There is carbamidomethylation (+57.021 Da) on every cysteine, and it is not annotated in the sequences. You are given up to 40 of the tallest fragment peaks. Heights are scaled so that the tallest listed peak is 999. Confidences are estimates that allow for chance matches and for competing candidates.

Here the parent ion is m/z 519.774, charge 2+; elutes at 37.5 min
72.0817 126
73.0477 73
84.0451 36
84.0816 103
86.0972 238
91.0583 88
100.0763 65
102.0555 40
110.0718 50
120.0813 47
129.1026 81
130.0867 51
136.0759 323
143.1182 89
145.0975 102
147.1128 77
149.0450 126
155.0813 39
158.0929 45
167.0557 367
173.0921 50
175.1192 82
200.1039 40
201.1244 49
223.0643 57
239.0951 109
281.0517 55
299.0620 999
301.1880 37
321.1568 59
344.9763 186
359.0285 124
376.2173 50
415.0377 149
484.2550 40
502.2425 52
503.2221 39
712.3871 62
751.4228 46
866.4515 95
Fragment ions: 84.0816 (imm K-NH3), 120.0813 (imm F), 129.1026 (y1-H2O), 130.0867 (y1-NH3), 145.0975 (a2), 147.1128 (y1), 155.0813 (b2-H2O), 173.0921 (b2), 301.1880 (y3), 376.2173 (y6++), 484.2550 (y8++), 751.4228 (y6), 866.4515 (y7)
Potential peptides:
- ATDFRFPGK (90%)
Monoisotopic mass: 1037.5294 Da; Intensity explained: 18%; Bonds covered: 5 of 8; Protein's organism: Paracoccus denitrificans; Precursor neutral mass: 1037.533 Da; Residues the ladder does not order: F4-F6, P7-G8

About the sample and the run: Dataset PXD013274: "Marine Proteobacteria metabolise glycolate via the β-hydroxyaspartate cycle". Species of origin: Paracoccus denitrificans PD1222. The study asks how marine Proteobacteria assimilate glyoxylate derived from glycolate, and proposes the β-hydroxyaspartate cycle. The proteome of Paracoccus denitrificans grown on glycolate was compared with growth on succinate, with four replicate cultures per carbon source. Sample conditions: strain: PD1222; material: cells; time: mid-exponential phase; extract: SDS lysate, tryptic peptides (SP3). Digested with trypsin. Acquisition was done on Q Exactive.